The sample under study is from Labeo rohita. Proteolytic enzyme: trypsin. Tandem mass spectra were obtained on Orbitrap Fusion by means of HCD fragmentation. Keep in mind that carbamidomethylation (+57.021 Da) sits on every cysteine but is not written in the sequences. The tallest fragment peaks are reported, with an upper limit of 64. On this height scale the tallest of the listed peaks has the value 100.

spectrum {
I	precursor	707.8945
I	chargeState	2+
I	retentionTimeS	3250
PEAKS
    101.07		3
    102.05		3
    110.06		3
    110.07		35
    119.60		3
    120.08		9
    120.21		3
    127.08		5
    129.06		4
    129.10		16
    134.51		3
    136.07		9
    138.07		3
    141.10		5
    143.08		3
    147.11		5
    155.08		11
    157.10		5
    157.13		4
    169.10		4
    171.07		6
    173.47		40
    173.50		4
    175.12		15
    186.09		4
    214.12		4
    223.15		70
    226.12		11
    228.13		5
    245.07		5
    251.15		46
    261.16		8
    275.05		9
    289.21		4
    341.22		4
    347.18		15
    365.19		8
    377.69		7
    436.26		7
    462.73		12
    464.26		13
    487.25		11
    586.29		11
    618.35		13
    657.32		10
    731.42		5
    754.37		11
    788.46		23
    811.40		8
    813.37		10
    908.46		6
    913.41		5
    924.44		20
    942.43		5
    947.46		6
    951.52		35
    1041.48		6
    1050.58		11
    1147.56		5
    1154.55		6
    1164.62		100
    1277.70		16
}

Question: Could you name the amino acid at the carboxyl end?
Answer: Residue: arginine (R).

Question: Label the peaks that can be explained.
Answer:
- 175.12: y1 +R
- 618.35: y6
- 788.46: y8 +GI
- 951.52: y9 +Y
- 1050.58: y10 +V
- 1164.62: y11 +N
- 1277.70: y12 +I
- 251.15: b2 +HI
- 365.19: b3 +N
- 464.26: b4 +V
- 347.18: b3-H2O
- 223.15: a2
- 436.26: a4
- 129.10: int. GV-CO
- 157.10: int. GV
- 228.13: int. IN
- 110.07: Imm-H
- 136.07: Imm-Y

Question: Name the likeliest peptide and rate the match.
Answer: HINVYGIGVSTVR
Estimated confidence: 0.99

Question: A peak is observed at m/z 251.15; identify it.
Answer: The m/z 251.15 peak is b2, meaning the first 2 residues (HI), charge 1+.